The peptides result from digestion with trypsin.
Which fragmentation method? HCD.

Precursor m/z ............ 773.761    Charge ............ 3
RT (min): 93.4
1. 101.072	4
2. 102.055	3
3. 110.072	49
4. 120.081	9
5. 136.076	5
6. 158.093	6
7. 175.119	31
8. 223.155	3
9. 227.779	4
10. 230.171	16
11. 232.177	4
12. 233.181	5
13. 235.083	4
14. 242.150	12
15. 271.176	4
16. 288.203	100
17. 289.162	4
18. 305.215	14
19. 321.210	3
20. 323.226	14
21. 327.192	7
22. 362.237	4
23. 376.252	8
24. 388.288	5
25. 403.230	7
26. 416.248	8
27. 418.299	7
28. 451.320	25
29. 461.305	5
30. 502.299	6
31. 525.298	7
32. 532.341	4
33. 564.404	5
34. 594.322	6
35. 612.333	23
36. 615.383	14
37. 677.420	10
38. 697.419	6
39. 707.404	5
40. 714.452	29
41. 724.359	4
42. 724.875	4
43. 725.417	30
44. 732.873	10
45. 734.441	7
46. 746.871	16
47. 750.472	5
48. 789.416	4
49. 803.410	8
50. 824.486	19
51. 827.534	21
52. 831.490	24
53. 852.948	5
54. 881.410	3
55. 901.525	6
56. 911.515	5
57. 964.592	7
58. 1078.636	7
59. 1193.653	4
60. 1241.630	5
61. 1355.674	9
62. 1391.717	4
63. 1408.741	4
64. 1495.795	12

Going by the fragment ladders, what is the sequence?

Precursor at m/z 773.761 and 3+, hence neutral mass 2318.261 Da.

y series (read from the C-terminus; start 19.018, water plus a proton):
y1 175.119: +156.101 = R
y2 288.203: +113.084 = L/I
y3 403.230: +115.027 = D
y4 502.299: +99.069 = V
y5 615.383: +113.084 = L/I
y6 714.452: +99.069 = V
y7 827.534: +113.082 = L/I
y8 964.592: +137.058 = H
y9 1078.636: +114.044 = N
y10 1193.653: +115.017 = D
y(n) 1408.741: +215.088 = a gap that could be N + T, or Q + S
What remains between the final y ion and the whole peptide (MH+)? 910.53 = an unresolved gap

From the N-terminus, the b series, with one proton (1.007) as its origin:
b1 362.237: +361.230 = G with the terminal +304.21
b2 525.298: +163.061 = Y
b3 612.333: +87.035 = S
b4 725.417: +113.084 = L/I
b5 824.486: +99.069 = V
b6 911.515: +87.029 = S
b(n) 1241.630: +330.115 = an unresolved gap
b(n) 1355.674: +114.044 = N

Result: (tmtpro)-GYSLVS[215.088]DNHLVLVDLR, incomplete where a mass is shown. Any L could be I.

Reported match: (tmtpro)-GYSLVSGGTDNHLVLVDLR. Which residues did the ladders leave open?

GGT weighs 215.091, for the gap of 215.088.
The whole peptide comes to 2318.255 Da, against 2318.261 measured.

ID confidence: 99%
Labelled peaks: 110.072 Imm-H | 136.076 Imm-Y | 158.093 y1-NH3 | 175.119 y1 | 271.176 y2-NH3 | 288.203 y2 | 305.215 whole tag | 362.237 b1 | 403.230 y3 | 502.299 y4 | 525.298 b2 | 594.322 b3-H2O | 612.333 b3 | 615.383 y5 | 697.419 y6-NH3 | 707.404 b4-H2O | 714.452 y6 | 725.417 b4 | 746.871 b12++ | 789.416 y15-NH3++ | 803.410 b13++ | 824.486 b5 | 827.534 y7 | 852.948 b14++ | 911.515 b6 | 964.592 y8 | 1078.636 y9 | 1193.653 y10 | 1241.630 b10 | 1355.674 b11 | 1391.717 y13-NH3 | 1408.741 y13 | 1495.795 y14